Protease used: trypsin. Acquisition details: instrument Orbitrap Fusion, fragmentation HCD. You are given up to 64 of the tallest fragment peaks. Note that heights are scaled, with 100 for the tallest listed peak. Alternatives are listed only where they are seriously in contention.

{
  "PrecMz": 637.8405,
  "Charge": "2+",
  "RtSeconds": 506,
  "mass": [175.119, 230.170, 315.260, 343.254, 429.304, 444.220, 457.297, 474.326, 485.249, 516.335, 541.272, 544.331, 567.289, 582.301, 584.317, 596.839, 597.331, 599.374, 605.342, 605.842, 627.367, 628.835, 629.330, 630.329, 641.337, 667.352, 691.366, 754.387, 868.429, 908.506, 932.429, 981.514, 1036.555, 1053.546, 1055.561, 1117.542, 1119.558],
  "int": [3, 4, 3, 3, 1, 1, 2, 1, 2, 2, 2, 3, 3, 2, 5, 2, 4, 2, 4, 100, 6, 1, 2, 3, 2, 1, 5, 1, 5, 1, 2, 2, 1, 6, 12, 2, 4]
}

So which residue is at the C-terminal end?
Arginine, symbol R.

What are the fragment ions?
ion	m/z
y1	175.12
y5	584.32
y8	932.43
b1	343.25
b2	457.30
b3	544.33
b4	691.37
y5-NH3	567.29
y6-CH4SO	667.35
y7-CH4SO	754.39
y8-CH4SO	868.43
b4-CH4SO	627.37
b7-CH4SO	908.51
a1	315.26
a2	429.30
a3	516.34
prec-CH4SO^2	605.84
prec-H2O^2	628.84
prec-NH3^2	629.33
cleaved tag	230.17

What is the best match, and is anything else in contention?
(+229.16)-LNSM(+15.99)PPSQR
Estimated confidence: very strong, 99%
Next best: nothing close

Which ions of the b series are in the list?
b1, b2, b3 and b4.